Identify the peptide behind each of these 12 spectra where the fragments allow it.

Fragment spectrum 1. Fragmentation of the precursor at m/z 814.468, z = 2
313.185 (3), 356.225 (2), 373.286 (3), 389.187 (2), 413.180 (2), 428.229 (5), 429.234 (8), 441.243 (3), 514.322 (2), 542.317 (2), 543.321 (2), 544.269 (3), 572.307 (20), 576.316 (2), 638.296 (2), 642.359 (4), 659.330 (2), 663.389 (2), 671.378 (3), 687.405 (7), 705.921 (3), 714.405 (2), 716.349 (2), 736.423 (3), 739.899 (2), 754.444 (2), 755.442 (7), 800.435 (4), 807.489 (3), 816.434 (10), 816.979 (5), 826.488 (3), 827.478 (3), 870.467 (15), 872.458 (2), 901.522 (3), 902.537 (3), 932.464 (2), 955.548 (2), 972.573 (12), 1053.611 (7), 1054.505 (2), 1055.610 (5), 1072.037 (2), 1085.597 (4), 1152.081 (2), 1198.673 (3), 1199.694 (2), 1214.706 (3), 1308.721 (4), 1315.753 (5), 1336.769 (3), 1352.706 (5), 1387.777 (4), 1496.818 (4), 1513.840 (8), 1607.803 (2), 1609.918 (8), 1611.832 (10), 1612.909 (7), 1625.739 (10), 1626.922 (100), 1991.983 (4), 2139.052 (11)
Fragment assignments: 373.286: y3+ +LLK, 687.405: y6+ +EQG, 901.522: y7+ +K[hydroxyisobutyryl], 972.573: y8+ +A, 543.321: y9++ +I, 1214.706: y10+ +E, 1315.753: y11+ +T, 313.185: b3+ +IQA, 955.548: y8-NH3+, 1496.818: y13-H2O+
Candidate sequences: {"IQATEIAK[hydroxyisobutyryl]EQGLLK": "40%"}

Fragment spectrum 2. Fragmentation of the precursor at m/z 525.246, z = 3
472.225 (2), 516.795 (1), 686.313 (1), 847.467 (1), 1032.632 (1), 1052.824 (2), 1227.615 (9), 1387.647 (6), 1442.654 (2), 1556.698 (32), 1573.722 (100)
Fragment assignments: 847.467: y6+, 1227.615: y9+ +NEH, 1387.647: y10+ +C[Carbamidomethyl], 1573.722: parent+
Candidate sequences: {"WC[Carbamidomethyl]NEHLK[hydroxyisobutyryl]C[Carbamidomethyl]VNK": "35%"}

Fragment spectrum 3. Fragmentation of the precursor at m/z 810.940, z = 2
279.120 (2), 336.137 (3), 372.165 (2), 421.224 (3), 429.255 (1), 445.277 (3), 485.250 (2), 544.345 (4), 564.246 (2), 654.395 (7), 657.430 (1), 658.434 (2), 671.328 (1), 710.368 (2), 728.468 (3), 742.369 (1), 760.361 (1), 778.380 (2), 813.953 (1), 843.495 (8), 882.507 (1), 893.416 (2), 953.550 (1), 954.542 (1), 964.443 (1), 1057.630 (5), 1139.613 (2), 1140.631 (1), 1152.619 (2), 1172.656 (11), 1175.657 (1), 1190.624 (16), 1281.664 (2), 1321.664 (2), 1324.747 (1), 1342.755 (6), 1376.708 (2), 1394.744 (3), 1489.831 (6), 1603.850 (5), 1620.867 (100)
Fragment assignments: 445.277: y4+, 544.345: y5+ +V, 657.430: y6+ +I, 728.468: y7+ +A, 843.495: y8+ +D, 1057.630: y9+ +K[hydroxyisobutyryl], 1172.656: y10+ +D, 1342.755: y12+ +GI, 1489.831: y13+ +F, 279.120: b2+ +MF, 336.137: b3+ +G, 564.246: b5+ +ID, 778.380: b6+ +K[hydroxyisobutyryl], 893.416: b7+ +D, 964.443: b8+ +A, 1324.747: y12-H2O+, 760.361: b6-H2O+, 1620.867: parent+
Candidate sequences: {"MFGIDK[hydroxyisobutyryl]DAIVQAVK": "90%"}

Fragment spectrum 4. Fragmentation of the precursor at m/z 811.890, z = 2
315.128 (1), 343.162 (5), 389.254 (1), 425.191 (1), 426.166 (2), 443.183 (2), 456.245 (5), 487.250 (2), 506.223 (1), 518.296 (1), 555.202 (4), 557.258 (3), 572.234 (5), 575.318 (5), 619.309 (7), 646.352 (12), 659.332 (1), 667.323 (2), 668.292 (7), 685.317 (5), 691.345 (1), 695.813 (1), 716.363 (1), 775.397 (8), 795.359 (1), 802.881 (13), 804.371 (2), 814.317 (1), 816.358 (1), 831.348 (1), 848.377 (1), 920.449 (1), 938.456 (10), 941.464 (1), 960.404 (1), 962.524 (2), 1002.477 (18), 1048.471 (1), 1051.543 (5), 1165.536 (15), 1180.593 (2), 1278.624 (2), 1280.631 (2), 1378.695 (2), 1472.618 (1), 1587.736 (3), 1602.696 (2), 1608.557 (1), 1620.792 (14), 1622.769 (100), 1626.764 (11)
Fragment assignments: 389.254: y2+ +K[hydroxyisobutyryl]R, 518.296: y3+ +E, 575.318: y4+ +G, 646.352: y5+ +A, 775.397: y6+ +E, 938.456: y7+ +Y, 1051.543: y8+ +L, 1180.593: y9+ +E, 315.128: b3+ +QDA, 443.183: b4+ +Q, 572.234: b5+ +E, 685.317: b6+ +L, 848.377: b7+ +Y, 1048.471: b9+ +EA, 920.449: y7-H2O+, 426.166: b4-NH3+, 555.202: b5-NH3+, 668.292: b6-NH3+, 831.348: b7-NH3+, 960.404: b8-NH3+, 802.881: parent-H2O++, 1622.769: parent+
Candidate sequences: {"QDAQELYEAGEK[hydroxyisobutyryl]R": "90%"}

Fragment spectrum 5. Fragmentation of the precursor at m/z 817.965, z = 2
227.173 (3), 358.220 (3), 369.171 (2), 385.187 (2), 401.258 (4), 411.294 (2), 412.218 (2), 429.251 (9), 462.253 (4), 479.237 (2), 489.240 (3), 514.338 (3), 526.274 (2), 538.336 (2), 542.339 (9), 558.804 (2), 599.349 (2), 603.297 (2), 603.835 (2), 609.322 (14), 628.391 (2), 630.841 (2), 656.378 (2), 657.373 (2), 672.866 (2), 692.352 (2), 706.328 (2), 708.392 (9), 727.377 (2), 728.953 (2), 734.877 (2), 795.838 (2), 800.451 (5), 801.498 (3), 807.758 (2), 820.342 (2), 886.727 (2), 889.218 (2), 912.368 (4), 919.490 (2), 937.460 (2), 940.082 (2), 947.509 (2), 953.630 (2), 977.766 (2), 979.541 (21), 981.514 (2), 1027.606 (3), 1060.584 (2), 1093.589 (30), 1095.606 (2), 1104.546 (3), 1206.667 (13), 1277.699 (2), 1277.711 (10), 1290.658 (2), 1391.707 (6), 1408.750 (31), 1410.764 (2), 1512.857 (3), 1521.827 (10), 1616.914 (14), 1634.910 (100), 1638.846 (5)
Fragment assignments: 462.253: y4+, 609.322: y5+ +F, 708.392: y6+ +V, 979.541: y8+ +GK[hydroxyisobutyryl], 1093.589: y9+ +N, 1206.667: y10+ +I, 603.835: y10++, 1277.711: y11+ +A, 1408.750: y12+ +M, 1521.827: y13+ +L, 227.173: b2+ +IL, 358.220: b3+ +M, 429.251: b4+ +A, 542.339: b5+ +I, 656.378: b6+ +N, 630.841: y11-NH3++, 1391.707: y12-NH3+, 401.258: a4+, 514.338: a5+, 1634.910: parent+
Candidate sequences: {"ILMAINGK[hydroxyisobutyryl]VFDVTK": "90%"}

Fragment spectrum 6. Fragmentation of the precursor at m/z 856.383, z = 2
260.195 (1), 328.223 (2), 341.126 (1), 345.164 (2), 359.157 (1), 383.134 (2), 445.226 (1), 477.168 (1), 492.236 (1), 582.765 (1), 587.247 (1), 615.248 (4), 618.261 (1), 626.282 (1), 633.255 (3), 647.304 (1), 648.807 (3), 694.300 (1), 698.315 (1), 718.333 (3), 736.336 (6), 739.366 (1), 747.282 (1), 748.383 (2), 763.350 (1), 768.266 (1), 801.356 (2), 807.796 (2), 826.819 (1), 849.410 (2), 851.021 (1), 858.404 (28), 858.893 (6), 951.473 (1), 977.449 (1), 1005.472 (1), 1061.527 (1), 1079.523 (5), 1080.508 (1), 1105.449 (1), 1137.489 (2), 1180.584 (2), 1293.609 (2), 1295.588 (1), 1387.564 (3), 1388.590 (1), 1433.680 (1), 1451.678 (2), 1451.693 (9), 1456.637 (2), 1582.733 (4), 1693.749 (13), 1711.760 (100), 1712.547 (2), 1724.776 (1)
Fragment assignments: 736.336: y6+, 1079.523: y8+ +EK[hydroxyisobutyryl], 1293.609: y10+ +DV, 647.304: y10++, 1451.678: y12+ +GT, 1582.733: y13+ +M, 633.255: b6+, 718.333: y6-H2O+, 1433.680: y12-H2O+, 615.248: b6-H2O+, 1711.760: parent+
Candidate sequences: {"EMGTDVEK[hydroxyisobutyryl]EETETK": "40%"}

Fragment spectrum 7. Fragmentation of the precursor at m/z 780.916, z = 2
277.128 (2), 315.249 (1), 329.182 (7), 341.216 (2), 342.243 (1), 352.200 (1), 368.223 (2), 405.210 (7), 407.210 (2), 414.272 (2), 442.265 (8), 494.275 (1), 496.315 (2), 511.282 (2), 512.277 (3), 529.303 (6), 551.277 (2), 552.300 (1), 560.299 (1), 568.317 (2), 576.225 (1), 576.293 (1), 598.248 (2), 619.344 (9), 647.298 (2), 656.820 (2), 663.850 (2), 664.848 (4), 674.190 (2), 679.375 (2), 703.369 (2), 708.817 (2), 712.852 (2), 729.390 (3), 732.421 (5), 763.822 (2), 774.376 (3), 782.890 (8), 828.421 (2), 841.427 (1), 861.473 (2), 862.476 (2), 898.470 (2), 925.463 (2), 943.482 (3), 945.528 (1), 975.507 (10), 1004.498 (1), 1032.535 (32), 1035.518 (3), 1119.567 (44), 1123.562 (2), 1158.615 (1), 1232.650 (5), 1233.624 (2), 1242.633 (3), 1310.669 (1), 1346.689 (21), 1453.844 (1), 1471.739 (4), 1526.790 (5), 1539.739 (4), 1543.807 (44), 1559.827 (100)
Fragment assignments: 405.210: y3+ +TER, 619.344: y4+ +K[hydroxyisobutyryl], 732.421: y5+ +L, 861.473: y6+ +E, 975.507: y7+ +N, 1032.535: y8+ +G, 1119.567: y9+ +S, 1232.650: y10+ +L, 1346.689: y11+ +N, 329.182: b3+ +TLN, 442.265: b4+ +L, 529.303: b5+ +S, 551.277: y9-H2O++, 664.848: y11-H2O++, 511.282: b5-H2O+, 512.277: b5-NH3+, 568.317: b6-H2O+, 925.463: b9-NH3+, 414.272: a4+, 341.216: internal LNL
Candidate sequences: {"TLNLSGNELK[hydroxyisobutyryl]TER": "90%"}

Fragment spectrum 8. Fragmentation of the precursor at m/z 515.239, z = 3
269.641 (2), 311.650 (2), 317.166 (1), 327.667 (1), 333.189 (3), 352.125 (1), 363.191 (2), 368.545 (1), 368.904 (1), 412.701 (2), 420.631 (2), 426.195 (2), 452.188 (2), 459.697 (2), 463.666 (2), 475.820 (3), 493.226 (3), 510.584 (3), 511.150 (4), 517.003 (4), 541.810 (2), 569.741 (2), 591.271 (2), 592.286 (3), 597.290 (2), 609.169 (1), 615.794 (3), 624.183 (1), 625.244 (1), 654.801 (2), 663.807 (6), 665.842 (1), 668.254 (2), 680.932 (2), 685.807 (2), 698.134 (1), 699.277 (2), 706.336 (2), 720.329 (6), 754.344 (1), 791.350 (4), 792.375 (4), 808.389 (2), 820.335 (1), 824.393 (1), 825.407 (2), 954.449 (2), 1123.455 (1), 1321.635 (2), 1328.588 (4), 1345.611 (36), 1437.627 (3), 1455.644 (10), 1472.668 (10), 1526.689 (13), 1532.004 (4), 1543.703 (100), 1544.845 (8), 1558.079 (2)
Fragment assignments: 333.189: y2+ +WK, 591.271: y4+ +EE, 720.329: y5+ +E, 791.350: y6+ +A, 1472.668: y11+, 452.188: b4+, 824.393: b7+ +SK[hydroxyisobutyryl]A, 412.701: b7++, 663.807: y10-H2O++, 1455.644: y11-NH3+, 1543.703: parent+
Candidate sequences: {"AQDHSK[hydroxyisobutyryl]AEEEWK": "90%"}

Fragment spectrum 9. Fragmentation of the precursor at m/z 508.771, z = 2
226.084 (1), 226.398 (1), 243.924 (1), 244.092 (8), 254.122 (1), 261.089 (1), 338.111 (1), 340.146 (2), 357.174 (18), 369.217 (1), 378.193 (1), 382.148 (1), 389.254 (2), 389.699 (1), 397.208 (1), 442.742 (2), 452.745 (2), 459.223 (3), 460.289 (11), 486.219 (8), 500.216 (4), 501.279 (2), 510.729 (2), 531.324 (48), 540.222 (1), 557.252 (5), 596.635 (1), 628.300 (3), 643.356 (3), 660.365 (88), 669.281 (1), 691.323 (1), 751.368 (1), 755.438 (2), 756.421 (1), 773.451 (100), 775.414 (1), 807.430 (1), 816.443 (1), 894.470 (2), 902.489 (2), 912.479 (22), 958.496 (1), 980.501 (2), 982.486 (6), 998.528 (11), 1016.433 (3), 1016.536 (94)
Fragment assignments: 389.254: y2+ +K[hydroxyisobutyryl]R, 460.289: y3+ +A, 531.324: y4+ +A, 660.365: y5+ +E, 773.451: y6+ +L, 902.489: y7+ +E, 244.092: b2+ +NE, 357.174: b3+ +L, 486.219: b4+ +E, 557.252: b5+ +A, 628.300: b6+ +A, 755.438: y6-H2O+, 756.421: y6-NH3+, 442.742: y7-H2O++, 226.084: b2-H2O+, 340.146: b3-NH3+, 540.222: b5-NH3+, 1016.536: parent+
Candidate sequences: {"NELEAAK[hydroxyisobutyryl]R": "90%"}

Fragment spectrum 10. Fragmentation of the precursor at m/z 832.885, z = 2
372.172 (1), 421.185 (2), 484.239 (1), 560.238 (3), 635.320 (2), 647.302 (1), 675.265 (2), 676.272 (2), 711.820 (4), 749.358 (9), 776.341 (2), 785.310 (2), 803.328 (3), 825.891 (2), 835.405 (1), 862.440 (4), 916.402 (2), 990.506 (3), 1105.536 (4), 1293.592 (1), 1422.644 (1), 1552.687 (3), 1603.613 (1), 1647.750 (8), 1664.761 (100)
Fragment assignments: 421.185: y3+ +DMR, 635.320: y4+ +K[hydroxyisobutyryl], 749.358: y5+ +N, 862.440: y6+ +I, 990.506: y7+ +Q, 1105.536: y8+ +D, 1293.592: y10+ +GM, 647.302: y10++, 1422.644: y11+ +E, 711.820: y11++, 776.341: y12++ +E, 372.172: b3+ +IEE, 560.238: b5+ +GM, 675.265: b6+ +D, 803.328: b7+ +Q, 916.402: b8+ +I, 785.310: b7-H2O+, 1664.761: parent+
Candidate sequences: {"IEEGMDQINK[hydroxyisobutyryl]DMR": "90%"}

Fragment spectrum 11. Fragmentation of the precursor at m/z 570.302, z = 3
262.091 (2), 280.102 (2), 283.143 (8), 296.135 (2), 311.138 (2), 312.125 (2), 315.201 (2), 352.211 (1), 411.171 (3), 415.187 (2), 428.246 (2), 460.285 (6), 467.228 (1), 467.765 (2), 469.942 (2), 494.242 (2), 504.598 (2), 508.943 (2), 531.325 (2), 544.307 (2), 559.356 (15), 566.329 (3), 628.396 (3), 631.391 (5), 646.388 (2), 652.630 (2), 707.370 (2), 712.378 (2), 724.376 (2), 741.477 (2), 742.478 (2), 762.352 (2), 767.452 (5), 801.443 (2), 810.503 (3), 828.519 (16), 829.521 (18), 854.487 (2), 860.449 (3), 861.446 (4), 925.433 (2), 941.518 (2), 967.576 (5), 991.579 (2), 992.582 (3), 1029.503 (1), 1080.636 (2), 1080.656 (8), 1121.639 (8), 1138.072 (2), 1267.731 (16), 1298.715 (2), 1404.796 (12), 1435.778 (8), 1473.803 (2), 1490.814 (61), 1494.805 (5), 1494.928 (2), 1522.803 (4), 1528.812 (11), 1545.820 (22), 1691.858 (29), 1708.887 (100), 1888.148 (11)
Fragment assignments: 460.285: y4+, 559.356: y5+ +V, 767.452: y7+ +HA, 854.487: y8+ +S, 967.576: y9+ +L, 1080.656: y10+ +I, 1298.715: y11+ +W[Dioxidation], 1435.778: y12+ +H, 1522.803: y13+ +S, 411.171: b3+ +WSH, 1708.887: parent+
Candidate sequences: {"WSHW[Dioxidation]ILSHAVALTR": "40%"}

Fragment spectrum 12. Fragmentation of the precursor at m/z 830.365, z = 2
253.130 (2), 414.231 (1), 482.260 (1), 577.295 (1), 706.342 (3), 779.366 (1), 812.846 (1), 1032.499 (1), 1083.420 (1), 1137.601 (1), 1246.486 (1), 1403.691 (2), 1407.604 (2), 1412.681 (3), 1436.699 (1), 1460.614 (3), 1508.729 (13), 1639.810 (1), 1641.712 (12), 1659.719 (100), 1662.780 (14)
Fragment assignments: 1083.420: y9+, 1246.486: y10+ +Y, 1460.614: y11+ +K[hydroxyisobutyryl], 414.231: b3+ +AQK[hydroxyisobutyryl], 577.295: b4+ +Y, 1659.719: parent+
Candidate sequences: {"AQK[hydroxyisobutyryl]YDDSFDDVDR": "40%"}

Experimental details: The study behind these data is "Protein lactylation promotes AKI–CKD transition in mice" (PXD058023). This one is from Mus musculus. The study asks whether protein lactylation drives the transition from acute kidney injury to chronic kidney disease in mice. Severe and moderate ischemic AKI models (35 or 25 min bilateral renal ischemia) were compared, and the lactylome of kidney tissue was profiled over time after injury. The enzyme used for digestion was trypsin. Source instrument: timsTOF Pro. Fragment peaks have been charge-reduced to 1+ wherever their charge could be determined.